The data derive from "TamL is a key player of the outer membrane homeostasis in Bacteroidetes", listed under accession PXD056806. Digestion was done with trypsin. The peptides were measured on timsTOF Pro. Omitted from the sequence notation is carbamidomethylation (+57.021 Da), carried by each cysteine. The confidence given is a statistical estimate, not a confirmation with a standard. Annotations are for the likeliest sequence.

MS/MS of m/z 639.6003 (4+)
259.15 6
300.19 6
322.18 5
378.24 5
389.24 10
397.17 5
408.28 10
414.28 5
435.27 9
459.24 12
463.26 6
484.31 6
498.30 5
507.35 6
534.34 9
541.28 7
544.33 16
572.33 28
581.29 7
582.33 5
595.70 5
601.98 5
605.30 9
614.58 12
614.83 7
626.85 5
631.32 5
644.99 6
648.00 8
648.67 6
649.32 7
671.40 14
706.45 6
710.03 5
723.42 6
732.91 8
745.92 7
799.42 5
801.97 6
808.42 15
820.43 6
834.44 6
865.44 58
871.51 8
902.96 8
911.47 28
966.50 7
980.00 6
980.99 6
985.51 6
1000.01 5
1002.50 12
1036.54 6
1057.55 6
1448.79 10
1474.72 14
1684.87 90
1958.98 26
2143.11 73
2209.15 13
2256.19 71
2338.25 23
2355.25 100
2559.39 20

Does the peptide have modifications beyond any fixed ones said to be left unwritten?
The answer is no.

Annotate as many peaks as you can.
389.24,y3
808.42,y7
865.44,y8
1002.50,y9
1474.72,y14
1684.87,y16
911.47,y17²⁺
1958.98,y18
980.00,y18²⁺
1036.54,y19²⁺
2143.11,y20
2256.19,y21
2355.25,y22
300.19,b3
484.31,b5
871.51,b8
459.24,y4-NH3
902.96,y17-NH3²⁺
2338.25,y22-NH3
435.27,internal LAIH

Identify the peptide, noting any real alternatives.
TVVLAIHHPLLSNGTHGGQFSLEK
Reliability: 99%
Not ruled out: nothing close

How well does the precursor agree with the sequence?
The m/z calculates to 639.5987, so the error is +2.5 ppm.